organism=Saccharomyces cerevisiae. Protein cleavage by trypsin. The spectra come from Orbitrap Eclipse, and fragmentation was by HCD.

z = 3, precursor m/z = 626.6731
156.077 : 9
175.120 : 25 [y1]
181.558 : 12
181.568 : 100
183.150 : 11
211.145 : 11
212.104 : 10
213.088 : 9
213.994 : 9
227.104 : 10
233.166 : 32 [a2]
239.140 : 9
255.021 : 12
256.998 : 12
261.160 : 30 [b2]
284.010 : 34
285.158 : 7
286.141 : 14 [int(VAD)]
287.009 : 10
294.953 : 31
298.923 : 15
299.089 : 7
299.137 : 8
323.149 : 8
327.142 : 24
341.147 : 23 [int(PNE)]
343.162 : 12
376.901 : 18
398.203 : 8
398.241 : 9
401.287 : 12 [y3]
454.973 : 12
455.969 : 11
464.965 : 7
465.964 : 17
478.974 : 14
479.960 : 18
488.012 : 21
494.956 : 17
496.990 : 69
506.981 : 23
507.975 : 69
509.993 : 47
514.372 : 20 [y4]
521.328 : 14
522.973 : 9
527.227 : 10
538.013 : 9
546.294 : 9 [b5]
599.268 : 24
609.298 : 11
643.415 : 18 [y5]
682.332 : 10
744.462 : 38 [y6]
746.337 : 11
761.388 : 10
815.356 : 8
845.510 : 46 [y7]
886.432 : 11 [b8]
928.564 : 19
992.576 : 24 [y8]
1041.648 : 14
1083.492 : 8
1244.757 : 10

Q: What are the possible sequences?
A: IFVADPNEFTTELLLR (0.99)